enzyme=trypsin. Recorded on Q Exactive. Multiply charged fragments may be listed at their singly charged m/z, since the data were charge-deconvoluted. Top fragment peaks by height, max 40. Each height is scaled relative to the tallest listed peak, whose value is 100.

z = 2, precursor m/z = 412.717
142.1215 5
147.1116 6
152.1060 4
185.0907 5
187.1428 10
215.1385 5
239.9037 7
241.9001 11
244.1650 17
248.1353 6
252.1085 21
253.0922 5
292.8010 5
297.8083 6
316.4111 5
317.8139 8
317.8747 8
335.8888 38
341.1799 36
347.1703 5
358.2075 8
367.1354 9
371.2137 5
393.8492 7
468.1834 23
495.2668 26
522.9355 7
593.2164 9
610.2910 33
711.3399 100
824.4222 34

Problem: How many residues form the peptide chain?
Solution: 7 amino acid residues.

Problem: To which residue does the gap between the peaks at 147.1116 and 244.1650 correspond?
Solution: Gap of 97.0534 observed, consistent with residue mass 97.0528 for proline (P).

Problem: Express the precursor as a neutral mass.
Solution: First m/z − 1.00728, then × 2: 823.419 Da.

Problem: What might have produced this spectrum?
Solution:
#1 LTDHNPK: high

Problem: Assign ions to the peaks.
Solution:
mz,ion
147.11,y1
187.14,a2
215.14,b2
244.17,y2
248.14,y4^2
252.11,int(HN)
253.09,int(DH)
341.18,y3-17
347.17,y6-18^2
358.21,y3
367.14,int(DHN)
468.18,int(TDHN)
495.27,y4
610.29,y5
711.34,y6
824.42,prec

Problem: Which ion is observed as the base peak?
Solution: m/z 711.3399 = y6; the last 6 residues (TDHNPK), charge 1+.

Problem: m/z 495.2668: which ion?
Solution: The ion y4 accounts for m/z 495.2668: the last 4 residues (HNPK), charge 1+.